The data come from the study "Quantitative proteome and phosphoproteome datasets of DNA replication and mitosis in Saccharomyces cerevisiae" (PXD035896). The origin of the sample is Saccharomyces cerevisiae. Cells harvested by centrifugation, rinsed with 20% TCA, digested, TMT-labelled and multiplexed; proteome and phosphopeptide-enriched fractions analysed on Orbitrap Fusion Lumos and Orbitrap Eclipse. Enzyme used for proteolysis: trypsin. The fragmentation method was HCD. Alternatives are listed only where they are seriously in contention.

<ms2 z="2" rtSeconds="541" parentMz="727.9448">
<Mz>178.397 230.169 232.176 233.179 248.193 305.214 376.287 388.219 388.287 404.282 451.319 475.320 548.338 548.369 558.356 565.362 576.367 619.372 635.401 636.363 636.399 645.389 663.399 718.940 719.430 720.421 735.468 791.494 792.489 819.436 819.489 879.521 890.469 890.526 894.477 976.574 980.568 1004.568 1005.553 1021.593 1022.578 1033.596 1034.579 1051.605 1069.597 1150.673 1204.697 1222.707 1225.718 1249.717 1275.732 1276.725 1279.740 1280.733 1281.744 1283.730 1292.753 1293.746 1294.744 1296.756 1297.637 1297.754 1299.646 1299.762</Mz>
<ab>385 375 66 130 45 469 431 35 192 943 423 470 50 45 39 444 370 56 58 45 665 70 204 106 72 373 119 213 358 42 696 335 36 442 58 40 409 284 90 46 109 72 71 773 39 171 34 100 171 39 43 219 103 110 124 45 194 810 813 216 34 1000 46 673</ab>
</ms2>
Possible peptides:
- (tmtpro)-VATSGVANK(tmtpro) | 99%
PTMs: a TMTpro tag on the N-terminus and a TMTpro tag on K9; Precursor error: +0.1 ppm; Bonds covered: 8 of 8; Source protein: 5-methyltetrahydropteroyltriglutamate--homocysteine methyltransferase (MET6, P05694); Location: 641-649; Measured neutral mass: 1453.875 Da; Order not shown by the fragments: none
Ions assigned: tag ion (305.21) | a(1) (376.29) | b(1) (404.28) | y(1) (451.32) | b(2) (475.32) | y(2)-NH3 (548.34) | a(3) (548.37) | b(3)-H2O (558.36) | y(2) (565.36) | b(3) (576.37) | y(3)-NH3 (619.37) | a(4) (635.40) | y(3) (636.40) | b(4)-H2O (645.39) | b(4) (663.40) | parent-H2O++ (718.94) | parent-NH3++ (719.43) | b(5) (720.42) | y(4) (735.47) | a(6) (791.49) | y(5) (792.49) | b(6) (819.49) | y(6) (879.52) | b(7) (890.53) | a(8) (976.57) | y(7) (980.57) | b(8) (1004.57) | y(8)-H2O (1033.60) | y(8)-NH3 (1034.58) | y(8) (1051.61)